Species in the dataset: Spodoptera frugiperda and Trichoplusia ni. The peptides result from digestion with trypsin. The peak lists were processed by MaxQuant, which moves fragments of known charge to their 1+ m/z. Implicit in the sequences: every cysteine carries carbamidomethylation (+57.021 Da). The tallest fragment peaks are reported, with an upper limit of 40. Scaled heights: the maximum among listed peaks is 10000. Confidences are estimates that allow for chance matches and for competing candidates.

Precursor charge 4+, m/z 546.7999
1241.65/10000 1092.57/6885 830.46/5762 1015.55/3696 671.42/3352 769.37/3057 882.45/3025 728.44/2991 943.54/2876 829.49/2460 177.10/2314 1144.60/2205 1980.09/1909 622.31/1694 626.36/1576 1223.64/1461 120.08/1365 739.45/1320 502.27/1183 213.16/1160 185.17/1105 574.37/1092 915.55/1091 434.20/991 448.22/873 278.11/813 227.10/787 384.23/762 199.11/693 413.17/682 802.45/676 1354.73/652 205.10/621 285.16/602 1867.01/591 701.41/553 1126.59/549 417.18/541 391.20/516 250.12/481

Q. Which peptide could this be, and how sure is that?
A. GFLNRLELPEGETGPSAIRK
Match probability: 99%
Alternative assignments: none

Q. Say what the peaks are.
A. 574.37 is y5 | 671.42 is y6 | 728.44 is y7 | 829.49 is y8 | 1015.55 is y10 | 1144.60 is y11 | 1241.65 is y12 | 1354.73 is y13 | 1867.01 is y17 | 1980.09 is y18 | 205.10 is b2 | 701.41 is b6 | 830.46 is b7 | 943.54 is b8 | 1126.59 is y11-H2O | 1223.64 is y12-H2O | 177.10 is a2 | 802.45 is a7 | 915.55 is a8 | 199.11 is internal-PE-CO | 227.10 is internal-PE | 413.17 is internal-PEGE | 120.08 is imm(F)